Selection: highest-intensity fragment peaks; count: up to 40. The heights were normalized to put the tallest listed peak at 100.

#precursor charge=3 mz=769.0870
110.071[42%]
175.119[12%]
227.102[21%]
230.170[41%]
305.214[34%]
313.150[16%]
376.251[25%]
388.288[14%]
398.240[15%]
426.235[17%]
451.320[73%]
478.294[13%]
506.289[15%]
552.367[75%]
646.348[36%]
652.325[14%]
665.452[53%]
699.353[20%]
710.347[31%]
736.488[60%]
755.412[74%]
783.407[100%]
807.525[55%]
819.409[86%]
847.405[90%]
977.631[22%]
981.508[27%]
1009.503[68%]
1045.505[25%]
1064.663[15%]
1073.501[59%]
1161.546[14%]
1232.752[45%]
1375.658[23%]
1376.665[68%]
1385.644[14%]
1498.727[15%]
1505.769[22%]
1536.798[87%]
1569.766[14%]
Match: (+304.21)-SNM(+15.99)GHPEPASGLAALTK(+304.21) (prob. 99%)
Molecular formula: C87[13C]14H167N23[15N]4O31S | Calculated mass: 2304.2393 Da | Share of listed intensity explained: 72% | Bond coverage: 12 of 16 | Measured neutral mass: 2304.239 Da
Labelled peaks: immonium H 110.07 | int. PE 227.10 | cleaved tag 305.21 | int. PASG 313.15 | int. PASGL 426.24 | y_1 451.32 | a_2 478.29 | b_2 506.29 | y_2 552.37 | b_4-CH4SO 646.35 | y_3 665.45 | b_4 710.35 | y_4 736.49 | b_5-CH4SO 783.41 | y_5 807.53 | a_5 819.41 | b_5 847.41 | y_7 977.63 | b_7-CH4SO 1009.50 | a_7 1045.51 | y_8 1064.66 | b_7 1073.50 | y_10 1232.75 | b_11 1385.64 | b_12 1498.73 | b_13-CH4SO 1505.77 | b_13 1569.77

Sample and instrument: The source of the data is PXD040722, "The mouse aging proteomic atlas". Derived from Mus musculus. Digest: trypsin. Instrument = Orbitrap Fusion Lumos.